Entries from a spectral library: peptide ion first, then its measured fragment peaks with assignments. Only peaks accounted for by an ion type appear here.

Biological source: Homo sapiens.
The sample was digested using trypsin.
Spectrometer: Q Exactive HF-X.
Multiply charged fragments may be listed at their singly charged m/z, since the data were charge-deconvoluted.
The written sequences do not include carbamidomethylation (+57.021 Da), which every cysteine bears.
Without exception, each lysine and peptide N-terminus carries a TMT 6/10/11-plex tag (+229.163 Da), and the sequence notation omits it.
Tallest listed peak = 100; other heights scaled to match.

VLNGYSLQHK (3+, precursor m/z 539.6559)
101.0712(10) "immonium Q" / 110.0715(69) "immonium H" / 136.0761(49) "immonium Y" / 173.1290(5) "int SL-CO" / 201.1239(3) "int SL"
230.1710(100) "cleaved tag" / 301.2446(9) "a1+" / 329.2396(19) "b1+" / 376.2768(78) "y1+" / 442.3239(14) "b2+"
513.3361(59) "y2+" / 556.3677(15) "b3+" / 585.3946(4) "a4+" / 613.3889(41) "b4+" / 623.3839(4) "y3-H2O+"
624.3681(28) "y3-NH3+" / 641.3956(7) "y3+" / 748.4578(12) "a5+" / 776.4529(18) "b5+" / 835.4905(5) "a6+"
845.4742(11) "b6-H2O+" / 863.4852(23) "b6+" / 976.5692(3) "b7+"
Est. probability: 99%

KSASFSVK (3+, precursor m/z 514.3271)
120.0811(22) "immonium F" / 230.1710(98) "cleaved tag" / 376.2769(39) "y1+" / 475.3454(10) "y2+" / 559.4351(11) "a1+"
562.3783(15) "y3+" / 587.4303(8) "b1+" / 646.4672(10) "a2+" / 674.4619(10) "b2+" / 709.4468(8) "y4+"
717.5045(18) "a3+" / 745.4997(12) "b3+" / 796.4800(9) "y5+" / 804.5368(10) "a4+" / 832.5316(20) "b4+"
867.5175(3) "y6+" / 951.6053(19) "a5+" / 954.5500(9) "y7+" / 979.5988(12) "b5+" / 1038.6376(9) "a6+"
1048.6210(6) "b6-H2O+" / 1066.6332(28) "b6+" / 1137.7083(5) "a7+" / 1165.7024(4) "b7+" / 1540.9701(100) "parent+"
Est. probability: 99%

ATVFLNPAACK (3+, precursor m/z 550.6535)
120.0811(38) "immonium F" / 133.0433(2) "immonium C(cam)" / 141.1027(21) "int PA-CO" / 169.0977(21) "int PA" / 212.1032(3) "int NP"
228.1348(9) "int LN" / 230.1710(52) "cleaved tag" / 240.1348(6) "int PAA" / 273.2134(4) "a1+" / 301.2083(14) "b1+"
374.2637(5) "a2+" / 376.2767(45) "y1+" / 384.2459(4) "b2-H2O+" / 402.2561(39) "b2+" / 473.3297(16) "a3+"
483.3140(8) "b3-H2O+" / 501.3248(84) "b3+" / 536.3079(49) "y2+" / 607.3452(71) "y3+" / 620.3988(15) "a4+"
648.3939(100) "b4+" / 678.3827(29) "y4+" / 733.4837(6) "a5+" / 761.4783(35) "b5+" / 775.4355(39) "y5+"
847.5242(5) "a6+" / 875.5219(31) "b6+" / 1026.5850(6) "b8-NH3+"
Est. probability: 99%

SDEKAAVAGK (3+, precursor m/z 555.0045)
230.1709(28) "cleaved tag" / 289.2083(1) "a1+" / 317.2032(2) "b1+" / 376.2766(3) "y1+" / 432.2303(13) "b2+"
433.2981(9) "y2+" / 504.3356(16) "y3+" / 561.2736(4) "b3+" / 603.4043(7) "y4+" / 674.4425(6) "y5+"
745.4789(5) "y6+" / 890.5381(3) "a4+" / 918.5314(5) "b4+" / 961.5742(7) "a5+" / 989.5689(8) "b5+"
1032.6116(7) "a6+" / 1060.6063(19) "b6+" / 1102.7372(5) "y7+" / 1131.6808(5) "a7+" / 1159.6757(10) "b7+"
1213.7701(2) "y8-H2O+" / 1230.7136(4) "b8+" / 1231.7812(8) "y8+" / 1287.7329(2) "b9+" / 1346.8110(1) "y9+"
1663.0035(100) "parent+"
Est. probability: 99%

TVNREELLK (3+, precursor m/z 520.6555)
102.0551(18) "immonium E" / 112.0873(5) "immonium R-NH3" / 230.1709(100) "cleaved tag" / 303.2235(6) "a1+" / 331.2188(24) "b1+"
376.2768(64) "y1+" / 430.2875(20) "b2+" / 479.7629(7) "b6++" / 489.3608(49) "y2+" / 544.3307(13) "b3+"
602.4452(23) "y3+" / 672.4370(6) "a4+" / 683.4050(17) "b4-NH3+" / 700.4318(13) "b4+" / 731.4884(11) "y4+"
812.4465(6) "b5-NH3+" / 860.5315(8) "y5+" / 941.4926(6) "b6-NH3+" / 1071.6025(8) "b7+"
Est. probability: 99%